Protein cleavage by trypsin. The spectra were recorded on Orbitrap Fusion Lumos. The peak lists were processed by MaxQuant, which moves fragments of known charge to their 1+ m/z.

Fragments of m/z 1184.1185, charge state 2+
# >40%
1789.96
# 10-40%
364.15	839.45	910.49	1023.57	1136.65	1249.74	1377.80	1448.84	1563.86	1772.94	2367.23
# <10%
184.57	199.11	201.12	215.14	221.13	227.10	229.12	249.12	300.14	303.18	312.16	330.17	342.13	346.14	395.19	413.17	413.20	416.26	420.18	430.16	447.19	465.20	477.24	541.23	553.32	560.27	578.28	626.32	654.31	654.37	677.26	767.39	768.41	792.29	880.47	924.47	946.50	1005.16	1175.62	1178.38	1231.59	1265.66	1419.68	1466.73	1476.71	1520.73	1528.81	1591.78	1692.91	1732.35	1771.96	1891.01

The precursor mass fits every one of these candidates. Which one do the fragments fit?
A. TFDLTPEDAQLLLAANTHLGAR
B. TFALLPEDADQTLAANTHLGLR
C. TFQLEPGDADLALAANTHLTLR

A, sequence TFDLTPEDAQLLLAANTHLGAR.

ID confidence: 0.99
Fragment annotation: 1789.96 y17, 1023.57 y10, 910.49 y9, 1136.65 y11, 1249.74 y12, 364.15 b3, 1448.84 y14, 839.45 y8, 1377.80 y13, 2367.23 p, 1772.94 y17-NH3, 1563.86 y15, 768.41 y7, 1891.01 y18, 578.28 b5, 541.23 int PEDAQ, 221.13 a2, 654.31 int PEDAQL, 560.27 b5-H2O, 342.13 int PED, 1692.91 y16, 477.24 b4, 249.12 b2, 1175.62 p-NH3++, 654.37 y6, 413.17 int PEDA, 416.26 y4, 330.17 int DLT, 312.16 int DLT-H2O, 303.18 y3, 1231.59 b11, 1771.96 y17-H2O, 553.32 y5, 201.12 int DL-CO, 199.11 int TP, 229.12 int DL, 346.14 b3-H2O, 215.14 int LT, 227.10 int PE